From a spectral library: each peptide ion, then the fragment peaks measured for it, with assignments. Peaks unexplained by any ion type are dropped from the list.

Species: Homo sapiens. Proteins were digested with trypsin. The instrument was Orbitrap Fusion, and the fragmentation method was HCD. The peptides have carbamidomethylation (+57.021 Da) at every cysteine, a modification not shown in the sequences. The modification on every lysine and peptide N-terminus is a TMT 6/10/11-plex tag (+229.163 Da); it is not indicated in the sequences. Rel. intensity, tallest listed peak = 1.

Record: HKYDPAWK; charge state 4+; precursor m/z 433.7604
<pre>
110.071 0.028 <imm. H>
136.076 0.046 <imm. Y>
159.092 0.206 <imm. W>
184.118 0.059 <b1++>
230.170 0.147 <whole tag>
273.168 0.093 <y2-NH3++>
334.864 0.367 <b4+++>
362.747 0.148 <b2++>
367.230 0.050 <b1>
376.275 0.340 <y1>
444.278 0.045 <b3++>
501.792 1.000 <b4++>
550.319 0.068 <b5++>
562.355 0.458 <y2>
585.837 0.107 <b6++>
633.392 0.054 <y3>
636.358 0.017 <internal-KYD>
730.444 0.032 <y4>
</pre>
Posterior probability: 0.99

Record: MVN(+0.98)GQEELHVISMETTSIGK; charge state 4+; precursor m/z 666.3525
<pre>
102.055 0.048 <imm. E>
104.053 0.029 <imm. M>
110.071 0.064 <imm. H>
173.129 0.061 <internal-IS-CO>
201.123 0.021 <internal-IS>
230.170 0.044 <whole tag>
376.276 0.100 <y1>
433.297 1.000 <y2>
460.280 0.032 <b2>
546.382 0.226 <y3>
575.307 0.081 <b3>
633.414 0.194 <y4>
634.812 0.274 <b9++>
684.346 0.264 <b10++>
734.462 0.045 <y5>
740.888 0.214 <b11++>
760.389 0.025 <b5>
775.399 0.209 <b12-H2O++>
784.404 0.194 <b12++>
840.919 0.122 <b13-H2O++>
849.924 0.039 <b13++>
889.428 0.021 <b6>
914.446 0.235 <b14++>
955.965 0.083 <b15-H2O++>
964.970 0.046 <b15++>
1006.485 0.024 <b16-H2O++>
1018.473 0.067 <b7>
1050.004 0.027 <b17-H2O++>
1131.556 0.106 <b8>
1268.615 0.024 <b9>
</pre>
Posterior probability: 0.99

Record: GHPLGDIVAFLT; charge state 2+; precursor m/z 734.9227
<pre>
120.081 0.177 <imm. F>
215.139 0.041 <y2-H2O>
219.112 0.047 <internal-AF>
230.170 0.075 <whole tag>
233.149 0.043 <y2>
233.164 0.070 <internal-FL-CO>
261.159 0.038 <internal-FL>
383.192 0.040 <internal-PLGD>
403.721 1.000 <b6++>
424.250 0.205 <b2>
460.263 0.844 <b7++>
509.798 0.668 <b8++>
545.316 0.627 <b9++>
634.389 0.040 <b4>
806.437 0.246 <b6>
919.520 0.146 <b7>
1018.587 0.144 <b8>
1089.626 0.204 <b9>
1236.694 0.081 <b10>
</pre>
Posterior probability: 0.99